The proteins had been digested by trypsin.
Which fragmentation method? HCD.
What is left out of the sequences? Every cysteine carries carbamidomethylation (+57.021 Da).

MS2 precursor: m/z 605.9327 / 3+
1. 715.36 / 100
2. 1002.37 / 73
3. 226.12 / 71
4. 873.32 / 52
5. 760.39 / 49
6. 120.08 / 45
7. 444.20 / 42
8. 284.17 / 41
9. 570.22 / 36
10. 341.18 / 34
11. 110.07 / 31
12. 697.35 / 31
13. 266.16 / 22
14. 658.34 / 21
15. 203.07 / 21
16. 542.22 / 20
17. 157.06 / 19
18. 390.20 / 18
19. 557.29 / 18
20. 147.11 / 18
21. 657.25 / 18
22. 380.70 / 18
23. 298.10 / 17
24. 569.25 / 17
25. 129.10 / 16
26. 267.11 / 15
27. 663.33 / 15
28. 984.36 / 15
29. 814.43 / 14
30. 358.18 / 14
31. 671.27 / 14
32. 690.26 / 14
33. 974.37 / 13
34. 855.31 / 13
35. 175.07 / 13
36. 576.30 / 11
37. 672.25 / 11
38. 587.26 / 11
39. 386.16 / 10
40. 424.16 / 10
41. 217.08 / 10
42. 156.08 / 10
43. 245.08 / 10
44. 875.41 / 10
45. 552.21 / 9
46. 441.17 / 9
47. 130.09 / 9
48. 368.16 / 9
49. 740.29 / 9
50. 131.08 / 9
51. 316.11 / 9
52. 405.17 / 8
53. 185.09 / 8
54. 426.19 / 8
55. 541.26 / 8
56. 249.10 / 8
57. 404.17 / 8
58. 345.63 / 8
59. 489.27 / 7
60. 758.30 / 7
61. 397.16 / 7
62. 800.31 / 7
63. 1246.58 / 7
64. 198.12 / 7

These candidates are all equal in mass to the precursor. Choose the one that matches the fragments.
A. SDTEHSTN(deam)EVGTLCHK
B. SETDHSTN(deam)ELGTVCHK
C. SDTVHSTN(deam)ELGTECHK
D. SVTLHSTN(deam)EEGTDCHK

Option A. The b and y ion matches total 15 for A, 11 for B, 4 for C and 3 for D.

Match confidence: very strong
Assigned peaks:
- 110.07: Imm-H
- 129.10: y1-H2O
- 130.09: y1-NH3
- 147.11: y1
- 175.07: a2
- 203.07: b2
- 217.08: internal DT
- 245.08: internal N(deam)E
- 249.10: internal EH-H2O
- 266.16: y2-H2O
- 267.11: internal EH
- 284.17: y2
- 298.10: internal CH
- 358.18: y6++
- 368.16: internal TEH
- 426.19: y3-H2O
- 441.17: internal HSTN(deam)
- 444.20: y3
- 542.22: a5
- 552.21: b5-H2O
- 557.29: y4
- 570.22: b5
- 657.25: b6
- 658.34: y5
- 697.35: y6-H2O
- 715.36: y6
- 740.29: b7-H2O
- 758.30: b7
- 814.43: y7
- 855.31: b8-H2O
- 873.32: b8
- 974.37: a9
- 984.36: b9-H2O
- 1002.37: b9
- 1246.58: y11